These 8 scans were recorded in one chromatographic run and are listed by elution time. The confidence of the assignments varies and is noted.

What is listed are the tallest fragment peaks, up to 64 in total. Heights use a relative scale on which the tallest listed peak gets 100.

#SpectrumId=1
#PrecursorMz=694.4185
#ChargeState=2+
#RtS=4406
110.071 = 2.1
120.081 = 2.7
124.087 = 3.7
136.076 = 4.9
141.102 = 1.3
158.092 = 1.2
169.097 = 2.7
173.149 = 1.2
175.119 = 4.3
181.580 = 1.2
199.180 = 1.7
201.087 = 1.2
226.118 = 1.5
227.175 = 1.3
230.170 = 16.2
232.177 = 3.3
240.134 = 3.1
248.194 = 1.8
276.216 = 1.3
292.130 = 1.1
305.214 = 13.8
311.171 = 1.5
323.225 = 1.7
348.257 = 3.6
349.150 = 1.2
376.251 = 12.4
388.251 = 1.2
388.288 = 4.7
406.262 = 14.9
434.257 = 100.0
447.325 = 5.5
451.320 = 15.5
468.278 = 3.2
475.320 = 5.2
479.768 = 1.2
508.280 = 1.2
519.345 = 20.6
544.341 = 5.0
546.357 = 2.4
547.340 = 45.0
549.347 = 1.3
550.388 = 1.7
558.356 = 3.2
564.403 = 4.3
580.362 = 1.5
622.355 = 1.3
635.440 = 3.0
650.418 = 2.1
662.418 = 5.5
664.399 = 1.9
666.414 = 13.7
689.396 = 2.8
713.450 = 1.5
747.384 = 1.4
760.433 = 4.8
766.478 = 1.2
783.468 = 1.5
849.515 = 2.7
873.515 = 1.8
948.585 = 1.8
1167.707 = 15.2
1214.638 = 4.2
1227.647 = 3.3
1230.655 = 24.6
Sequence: [TMTpro]-AVM[Oxidation]MAIK[TMTpro] (good, 90%)
Mods: a TMTpro tag on the N-terminus, oxidation on M3 and a TMTpro tag on K7; Formula: C49[13C]14H112N10[15N]4O15S2; Calculated mass: 1386.8224 Da; Matched intensity: 21%; Cleavages seen: 6 of 6
Fragment assignments: tag ion 305.214 | a1 348.257 | b1 376.251 | a2 447.325 | y1 451.320 | b2 475.320 | b3-CH4SO 558.356 | y2 564.403 | b3 622.355 | y3 635.440 | parent-CH4SO^2+ 662.418 | b4-CH4SO 689.396 | b5-CH4SO 760.433 | y4 766.478 | y5-CH4SO 849.515 | b6-CH4SO 873.515 | y6-CH4SO 948.585

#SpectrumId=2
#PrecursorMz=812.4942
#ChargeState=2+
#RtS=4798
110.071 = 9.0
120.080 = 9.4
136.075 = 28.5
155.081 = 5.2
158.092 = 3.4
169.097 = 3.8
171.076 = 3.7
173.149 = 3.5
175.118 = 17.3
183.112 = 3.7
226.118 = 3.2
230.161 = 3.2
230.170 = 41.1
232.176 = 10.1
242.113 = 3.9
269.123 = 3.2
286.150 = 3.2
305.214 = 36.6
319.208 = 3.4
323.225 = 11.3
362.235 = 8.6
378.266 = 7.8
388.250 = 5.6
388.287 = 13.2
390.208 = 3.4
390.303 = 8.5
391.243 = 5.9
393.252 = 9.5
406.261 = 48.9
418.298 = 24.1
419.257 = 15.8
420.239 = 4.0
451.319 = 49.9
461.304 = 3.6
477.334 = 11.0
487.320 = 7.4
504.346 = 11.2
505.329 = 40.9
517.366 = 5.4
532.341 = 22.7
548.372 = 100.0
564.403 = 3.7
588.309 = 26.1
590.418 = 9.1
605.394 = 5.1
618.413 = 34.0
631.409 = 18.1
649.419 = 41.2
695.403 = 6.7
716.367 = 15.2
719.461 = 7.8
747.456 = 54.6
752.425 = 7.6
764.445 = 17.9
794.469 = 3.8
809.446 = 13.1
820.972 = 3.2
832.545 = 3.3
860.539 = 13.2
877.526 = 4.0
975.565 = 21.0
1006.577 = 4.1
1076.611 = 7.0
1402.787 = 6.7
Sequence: [TMTpro]-TVLEIDTPK[TMTpro] (firm, 99%)
Mods: a TMTpro tag on the N-terminus and a TMTpro tag on K9; Formula: C61[13C]14H128N12[15N]4O22; Calculated mass: 1622.9740 Da; Matched intensity: 57%; Cleavages seen: 8 of 8
Fragment assignments: tag ion 305.214 | a1 378.266 | b1 406.261 | y1 451.319 | a2 477.334 | b2-H2O 487.320 | b2 505.329 | y2 548.372 | a3 590.418 | b3 618.413 | y3-H2O 631.409 | y3 649.419 | a4 719.461 | b4 747.456 | y4 764.445 | a5 832.545 | b5 860.539 | y5 877.526 | b6 975.565 | y6 1006.577 | b7 1076.611

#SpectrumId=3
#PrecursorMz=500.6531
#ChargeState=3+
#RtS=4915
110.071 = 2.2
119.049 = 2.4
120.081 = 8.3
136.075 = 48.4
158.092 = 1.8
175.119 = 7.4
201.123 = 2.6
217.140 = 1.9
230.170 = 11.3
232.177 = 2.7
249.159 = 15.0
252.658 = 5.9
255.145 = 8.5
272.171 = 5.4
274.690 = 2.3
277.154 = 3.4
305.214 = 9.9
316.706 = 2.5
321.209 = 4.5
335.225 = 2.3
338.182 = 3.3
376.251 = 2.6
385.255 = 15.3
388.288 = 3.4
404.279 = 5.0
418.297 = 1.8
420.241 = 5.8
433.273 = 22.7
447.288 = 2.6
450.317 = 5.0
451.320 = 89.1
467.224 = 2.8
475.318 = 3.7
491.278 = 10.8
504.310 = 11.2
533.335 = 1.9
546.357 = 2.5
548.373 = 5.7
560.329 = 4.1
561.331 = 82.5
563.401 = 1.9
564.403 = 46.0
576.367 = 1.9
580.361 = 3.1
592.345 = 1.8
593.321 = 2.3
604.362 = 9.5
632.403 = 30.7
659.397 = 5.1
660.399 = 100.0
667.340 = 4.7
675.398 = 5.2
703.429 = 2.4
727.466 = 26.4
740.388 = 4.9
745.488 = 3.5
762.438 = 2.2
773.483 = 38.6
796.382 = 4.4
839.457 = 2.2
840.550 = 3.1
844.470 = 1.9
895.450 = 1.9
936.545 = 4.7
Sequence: [TMTpro]-QAGVIYLK[TMTpro] (firm, 99%)
Mods: a TMTpro tag on the N-terminus and a TMTpro tag on K8; Formula: C58[13C]14H120N12[15N]4O17; Calculated mass: 1498.9368 Da; Matched intensity: 73%; Cleavages seen: 7 of 7
Fragment assignments: immonium Y 136.075 | int. IY-CO 249.159 | int. IY 277.154 | tag ion 305.214 | b1 433.273 | y1 451.320 | b2 504.310 | a3 533.335 | b3 561.331 | y2 564.403 | a4 632.403 | b4 660.399 | y3 727.466 | a5 745.488 | b5 773.483 | y4 840.550 | b6 936.545

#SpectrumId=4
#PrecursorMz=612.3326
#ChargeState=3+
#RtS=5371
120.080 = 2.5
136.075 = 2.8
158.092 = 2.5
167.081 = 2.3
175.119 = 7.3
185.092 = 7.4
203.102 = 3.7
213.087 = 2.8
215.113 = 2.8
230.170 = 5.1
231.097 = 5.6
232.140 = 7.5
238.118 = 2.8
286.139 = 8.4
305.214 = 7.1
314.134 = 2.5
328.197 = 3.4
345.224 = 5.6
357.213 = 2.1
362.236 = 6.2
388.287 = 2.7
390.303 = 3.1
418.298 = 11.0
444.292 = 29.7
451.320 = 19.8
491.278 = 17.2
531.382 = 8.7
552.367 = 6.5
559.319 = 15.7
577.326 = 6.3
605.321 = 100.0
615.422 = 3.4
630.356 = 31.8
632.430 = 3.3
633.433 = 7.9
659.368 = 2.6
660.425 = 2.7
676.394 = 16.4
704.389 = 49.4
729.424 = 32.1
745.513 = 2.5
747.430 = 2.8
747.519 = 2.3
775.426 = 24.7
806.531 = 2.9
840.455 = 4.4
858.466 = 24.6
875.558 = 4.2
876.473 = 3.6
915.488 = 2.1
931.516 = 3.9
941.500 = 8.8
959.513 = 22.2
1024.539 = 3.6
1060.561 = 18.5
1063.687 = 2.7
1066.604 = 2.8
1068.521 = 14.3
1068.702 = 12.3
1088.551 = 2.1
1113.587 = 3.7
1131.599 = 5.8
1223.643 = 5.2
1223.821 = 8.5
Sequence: [TMTpro]-GENVATTEVADVLGR (firm, 99%)
Mods: a TMTpro tag on the N-terminus; Formula: C71[13C]7H132N20[15N]2O28; Calculated mass: 1833.9757 Da; Matched intensity: 75%; Cleavages seen: 14 of 14
Fragment assignments: y1-NH3 158.092 | y1 175.119 | int. TT-H2O 185.092 | int. TT 203.102 | int. TE-H2O 213.087 | y2-NH3 215.113 | int. TE 231.097 | y2 232.140 | int. VAD 286.139 | tag ion 305.214 | y3-NH3 328.197 | y3 345.224 | b1 362.236 | y4 444.292 | b2 491.278 | y5 559.319 | a3 577.326 | b3 605.321 | y6 630.356 | a4 676.394 | b4 704.389 | y7 729.424 | a5 747.430 | b5 775.426 | y8-H2O 840.455 | y8 858.466 | b6 876.473 | y9-H2O 941.500 | y9 959.513 | y10 1060.561 | b8-H2O 1088.551 | y11-H2O 1113.587 | y11 1131.599

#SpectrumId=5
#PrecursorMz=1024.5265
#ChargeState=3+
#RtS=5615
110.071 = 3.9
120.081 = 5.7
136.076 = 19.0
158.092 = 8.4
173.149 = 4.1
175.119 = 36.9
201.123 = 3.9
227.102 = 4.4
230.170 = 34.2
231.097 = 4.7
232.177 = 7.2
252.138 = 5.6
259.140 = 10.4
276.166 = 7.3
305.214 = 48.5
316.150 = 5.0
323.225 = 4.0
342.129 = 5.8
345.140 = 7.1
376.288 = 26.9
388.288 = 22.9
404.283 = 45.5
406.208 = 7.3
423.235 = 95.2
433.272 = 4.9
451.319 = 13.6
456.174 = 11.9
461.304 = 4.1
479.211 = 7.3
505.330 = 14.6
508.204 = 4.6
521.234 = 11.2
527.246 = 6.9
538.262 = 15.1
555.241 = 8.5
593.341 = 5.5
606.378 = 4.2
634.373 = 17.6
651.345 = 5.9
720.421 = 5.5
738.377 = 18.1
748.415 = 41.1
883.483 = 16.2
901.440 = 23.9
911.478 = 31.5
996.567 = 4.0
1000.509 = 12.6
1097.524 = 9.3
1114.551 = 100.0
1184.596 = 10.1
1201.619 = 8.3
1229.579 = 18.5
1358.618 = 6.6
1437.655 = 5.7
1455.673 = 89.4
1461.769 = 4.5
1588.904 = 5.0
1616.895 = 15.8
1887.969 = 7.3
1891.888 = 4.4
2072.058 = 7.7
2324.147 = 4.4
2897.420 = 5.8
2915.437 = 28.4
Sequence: [TMTpro]-VTENYLC[Carbamidomethyl]K[TMTpro]PEDNVYSIDFTR (firm, 99%)
Mods: a TMTpro tag on the N-terminus, carbamidomethylation on C7 and a TMTpro tag on K8; Formula: C124[13C]14H213N29[15N]4O43S; Calculated mass: 3070.5567 Da; Matched intensity: 84%; Cleavages seen: 18 of 19
Fragment assignments: immonium F 120.081 | immonium Y 136.076 | y1-NH3 158.092 | y1 175.119 | int. SI 201.123 | int. PE 227.102 | int. TE 231.097 | y2-NH3 259.140 | y2 276.166 | tag ion 305.214 | int. SID 316.150 | int. PED 342.129 | int. TEN 345.140 | a1 376.288 | b1 404.283 | y3-NH3 406.208 | y3 423.235 | int. PEDN 456.174 | int. YSID 479.211 | b2 505.330 | int. TENY 508.204 | y4-NH3 521.234 | y4 538.262 | int. PEDNV 555.241 | int. C[Carbamidomethyl]K[TMTpro] 593.341 | a3 606.378 | b3 634.373 | y5 651.345 | a4 720.421 | y6 738.377 | b4 748.415 | a5 883.483 | y7 901.440 | b5 911.478 | y8 1000.509 | y9-NH3 1097.524 | y9 1114.551 | b7 1184.596 | y10 1229.579 | y11 1358.618 | y12-H2O 1437.655 | y12 1455.673 | a8 1588.904 | b8 1616.895 | y13 1887.969 | b12 2072.058 | y16 2324.147

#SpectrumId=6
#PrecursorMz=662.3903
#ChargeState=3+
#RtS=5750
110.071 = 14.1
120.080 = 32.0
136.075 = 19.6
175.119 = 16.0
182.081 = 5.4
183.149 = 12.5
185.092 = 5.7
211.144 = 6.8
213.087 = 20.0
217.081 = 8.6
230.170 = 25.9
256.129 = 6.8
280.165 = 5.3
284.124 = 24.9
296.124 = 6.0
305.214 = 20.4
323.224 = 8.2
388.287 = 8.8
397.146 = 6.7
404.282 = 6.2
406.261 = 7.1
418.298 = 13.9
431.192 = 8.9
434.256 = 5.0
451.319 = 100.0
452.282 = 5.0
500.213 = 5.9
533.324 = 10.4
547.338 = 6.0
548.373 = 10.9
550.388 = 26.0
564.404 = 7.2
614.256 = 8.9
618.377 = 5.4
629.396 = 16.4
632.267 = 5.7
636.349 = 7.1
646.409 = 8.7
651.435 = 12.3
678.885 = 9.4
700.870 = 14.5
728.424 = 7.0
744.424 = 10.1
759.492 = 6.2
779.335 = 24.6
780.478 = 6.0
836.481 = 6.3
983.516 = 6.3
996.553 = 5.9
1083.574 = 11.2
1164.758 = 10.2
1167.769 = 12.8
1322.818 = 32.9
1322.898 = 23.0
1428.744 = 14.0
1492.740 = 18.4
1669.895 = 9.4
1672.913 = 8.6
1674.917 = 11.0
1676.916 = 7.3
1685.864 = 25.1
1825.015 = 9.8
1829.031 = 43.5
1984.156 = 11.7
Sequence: [TMTpro]-K[TMTpro]IEFDDLEVIR (fair, 75%); or [TMTpro]-VEILNELYQQK[TMTpro] (speculative, 5%)
More than one peptide fits the precursor and some of the fragments.
Fragment assignments (first sequence): immonium F 120.080 | y1 175.119 | tag ion 305.214 | y5 629.396 | b6^2+ 678.885 | y6 744.424

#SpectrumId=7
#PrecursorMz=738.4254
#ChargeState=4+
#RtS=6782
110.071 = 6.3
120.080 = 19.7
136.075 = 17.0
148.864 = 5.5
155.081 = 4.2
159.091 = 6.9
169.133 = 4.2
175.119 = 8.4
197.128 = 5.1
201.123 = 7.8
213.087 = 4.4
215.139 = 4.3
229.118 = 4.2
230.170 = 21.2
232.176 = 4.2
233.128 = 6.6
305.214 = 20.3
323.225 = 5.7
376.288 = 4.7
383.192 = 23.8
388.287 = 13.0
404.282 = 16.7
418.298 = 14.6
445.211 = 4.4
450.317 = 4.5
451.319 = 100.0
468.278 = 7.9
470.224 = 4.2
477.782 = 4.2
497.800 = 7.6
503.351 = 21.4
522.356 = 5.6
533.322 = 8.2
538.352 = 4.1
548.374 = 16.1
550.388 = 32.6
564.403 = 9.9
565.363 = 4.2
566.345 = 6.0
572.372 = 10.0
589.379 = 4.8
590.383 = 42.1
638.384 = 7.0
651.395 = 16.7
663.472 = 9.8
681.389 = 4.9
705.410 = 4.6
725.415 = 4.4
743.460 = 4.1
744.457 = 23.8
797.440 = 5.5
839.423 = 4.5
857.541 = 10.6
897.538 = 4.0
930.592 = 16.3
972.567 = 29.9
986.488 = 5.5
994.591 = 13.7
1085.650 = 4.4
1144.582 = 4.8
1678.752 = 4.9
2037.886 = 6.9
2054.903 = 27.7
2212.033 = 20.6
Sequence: [TMTpro]-VVSPGIDLSGLTLQSNAPSM[Oxidation]LVK[TMTpro] (firm, 99%)
Mods: a TMTpro tag on the N-terminus, oxidation on M20 and a TMTpro tag on K23; Formula: C118[13C]14H226N28[15N]4O40S; Calculated mass: 2949.6706 Da; Matched intensity: 56%; Cleavages seen: 13 of 22
Fragment assignments: int. PG 155.081 | int. LT-H2O 197.128 | int. LS 201.123 | int. LT 215.139 | int. ID 229.118 | tag ion 305.214 | a1 376.288 | int. PGID 383.192 | b1 404.282 | int. PSM[Oxidation]L 445.211 | y1 451.319 | y6^2+ 497.800 | b2 503.351 | y7^2+ 533.322 | y2 550.388 | b3-H2O 572.372 | b3 590.383 | y3 663.472 | b5 744.457 | b6 857.541 | y5 897.538 | y6-CH4SO 930.592 | b7 972.567 | y6 994.591 | b8 1085.650

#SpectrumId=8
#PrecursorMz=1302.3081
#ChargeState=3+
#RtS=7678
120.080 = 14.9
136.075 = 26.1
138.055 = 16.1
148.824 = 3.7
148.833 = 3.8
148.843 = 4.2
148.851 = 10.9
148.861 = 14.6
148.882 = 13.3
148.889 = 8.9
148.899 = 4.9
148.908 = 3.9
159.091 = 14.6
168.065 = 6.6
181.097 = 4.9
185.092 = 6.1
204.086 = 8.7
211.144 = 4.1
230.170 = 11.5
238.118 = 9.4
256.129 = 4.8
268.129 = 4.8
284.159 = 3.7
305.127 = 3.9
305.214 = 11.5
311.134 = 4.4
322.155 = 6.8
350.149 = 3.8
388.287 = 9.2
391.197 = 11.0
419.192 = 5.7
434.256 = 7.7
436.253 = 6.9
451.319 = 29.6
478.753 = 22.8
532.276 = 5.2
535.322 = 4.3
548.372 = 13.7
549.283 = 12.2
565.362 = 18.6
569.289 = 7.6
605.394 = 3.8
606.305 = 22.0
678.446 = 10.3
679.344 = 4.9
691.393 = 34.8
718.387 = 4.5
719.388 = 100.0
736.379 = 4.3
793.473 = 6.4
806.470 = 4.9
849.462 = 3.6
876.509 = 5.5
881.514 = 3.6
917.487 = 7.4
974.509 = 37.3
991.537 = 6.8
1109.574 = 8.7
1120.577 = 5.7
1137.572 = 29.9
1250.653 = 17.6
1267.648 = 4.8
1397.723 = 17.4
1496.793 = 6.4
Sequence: [TMTpro]-EDGLPTGYLFVWYQDPSTSLFEDM[Oxidation]DLNK[TMTpro] (firm, 99%)
Mods: a TMTpro tag on the N-terminus, oxidation on M24 and a TMTpro tag on K28; Formula: C166[13C]14H264N34[15N]4O56S; Calculated mass: 3903.9050 Da; Matched intensity: 69%; Cleavages seen: 14 of 27
Fragment assignments: immonium F 120.080 | immonium Y 136.075 | immonium W 159.091 | int. PS 185.092 | int. LP 211.144 | int. PTG-H2O 238.118 | int. PTG 256.129 | tag ion 305.214 | int. WY-CO 322.155 | int. WY 350.149 | int. PTGY 419.192 | b1 434.256 | y1 451.319 | int. PTGYL 532.276 | b2 549.283 | y2 565.362 | b3 606.305 | y3 678.446 | int. PTGYLF 679.344 | a4 691.393 | b4 719.388 | y4 793.473 | y5-CH4SO 876.509 | b6 917.487 | b7 974.509 | y6-CH4SO 991.537 | a8 1109.574 | y7-CH4SO 1120.577 | b8 1137.572 | b9 1250.653 | y8-CH4SO 1267.648 | b10 1397.723 | b11 1496.793

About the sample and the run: The sample is from Mus musculus. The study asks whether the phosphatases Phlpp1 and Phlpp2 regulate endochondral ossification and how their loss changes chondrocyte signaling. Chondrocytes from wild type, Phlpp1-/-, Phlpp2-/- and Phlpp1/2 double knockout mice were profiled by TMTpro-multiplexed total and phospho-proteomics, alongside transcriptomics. The sample: material: chondrocytes; extract: total protein (unenriched); fraction: 04. Enzymatic digestion was performed using trypsin. The data come from Orbitrap Fusion Lumos.